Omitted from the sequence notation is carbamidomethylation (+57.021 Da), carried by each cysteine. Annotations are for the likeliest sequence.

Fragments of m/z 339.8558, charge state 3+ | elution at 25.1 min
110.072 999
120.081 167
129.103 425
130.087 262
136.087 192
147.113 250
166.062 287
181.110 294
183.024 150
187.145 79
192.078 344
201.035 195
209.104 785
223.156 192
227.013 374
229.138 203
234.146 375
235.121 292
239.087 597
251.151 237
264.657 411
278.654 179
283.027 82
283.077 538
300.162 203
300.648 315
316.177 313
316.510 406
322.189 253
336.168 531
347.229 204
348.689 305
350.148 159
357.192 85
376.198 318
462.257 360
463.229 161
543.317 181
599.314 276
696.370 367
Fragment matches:
147.113: y1 +K
234.146: y2 +S
347.229: y3 +L
462.257: y4 +D
599.314: y5 +H
300.162: y5(2+)
696.370: y6 +P
348.689: y6(2+)
316.177: y8(3+) +HL
209.104: b2 +AH
322.189: b3 +L
278.654: b5(2+) +PH
336.168: b6(2+) +D
129.103: y1-H2O
130.087: y1-NH3
181.110: a2
223.156: internal-HL-CO
235.121: internal-PH
251.151: internal-HL
350.148: internal-PHD
463.229: internal-LPHD
110.072: immonium H
Likeliest peptide: AHLPHDLSK, confident, 99%
PTMs: none
Chemical formula: C45H72N14O13
Calculated mass: 1016.5403 Da
Mass error: +5.1 ppm
Intensity explained: 60%
Cleavages seen: 8 of 8
Protein's organism: Homo sapiens

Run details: Sampled organism(s): Homo sapiens. The technique used to fragment the peptides was HCD.